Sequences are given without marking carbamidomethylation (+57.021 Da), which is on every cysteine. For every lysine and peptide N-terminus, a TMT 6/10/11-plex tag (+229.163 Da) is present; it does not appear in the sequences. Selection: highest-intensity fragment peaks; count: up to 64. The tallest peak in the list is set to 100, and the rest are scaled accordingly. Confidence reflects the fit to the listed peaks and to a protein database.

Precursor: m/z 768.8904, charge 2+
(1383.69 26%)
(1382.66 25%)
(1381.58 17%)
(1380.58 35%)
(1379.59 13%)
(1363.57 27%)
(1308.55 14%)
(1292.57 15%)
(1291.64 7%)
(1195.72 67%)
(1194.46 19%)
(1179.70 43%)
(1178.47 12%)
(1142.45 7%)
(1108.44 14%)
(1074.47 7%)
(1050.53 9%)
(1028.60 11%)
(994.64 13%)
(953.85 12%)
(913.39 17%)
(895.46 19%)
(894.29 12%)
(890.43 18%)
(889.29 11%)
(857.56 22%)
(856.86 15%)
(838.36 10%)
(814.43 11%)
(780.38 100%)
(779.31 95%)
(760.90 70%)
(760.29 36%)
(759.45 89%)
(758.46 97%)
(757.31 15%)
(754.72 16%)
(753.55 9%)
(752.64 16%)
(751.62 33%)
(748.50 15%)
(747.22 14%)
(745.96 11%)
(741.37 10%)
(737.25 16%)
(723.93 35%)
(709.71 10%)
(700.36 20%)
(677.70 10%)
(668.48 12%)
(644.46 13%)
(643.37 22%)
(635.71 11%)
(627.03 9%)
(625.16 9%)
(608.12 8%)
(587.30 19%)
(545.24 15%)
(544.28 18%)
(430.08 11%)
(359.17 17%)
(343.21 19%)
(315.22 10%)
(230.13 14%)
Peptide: LSNVDMCELAR (near certain, 99%)
Modified residues: only the fixed ones | Molecular formula: C60[13C]4H110N17[15N]O21S2 | Calculated monoisotopic mass: 1535.7639 Da | Precursor error: +1.5 ppm | Explained intensity: 24% | Cleavages seen: 7 of 10 | Source protein: AMP deaminase (AMD1, P15274) | Location: 732-742 | Protein's organism: Saccharomyces cerevisiae
Assignments: a1 at 315.22, b1 at 343.21, y3 at 359.17, b3 at 544.28, b4 at 643.37, b5-NH3 at 741.37, b5 at 758.46, y6 at 779.31, b6 at 889.29, y7 at 894.29, b8 at 1178.47, y10 at 1194.46, b9 at 1291.64

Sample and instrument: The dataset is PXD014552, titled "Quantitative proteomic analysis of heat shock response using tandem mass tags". Sample origin: Saccharomyces cerevisiae. Sample conditions: run type: fraction series; method: TMT 2-plex, multinotch SPS-MS3, Orbitrap Fusion; fraction: super-fraction 12. Fragment tolerance: 0.5 m/z.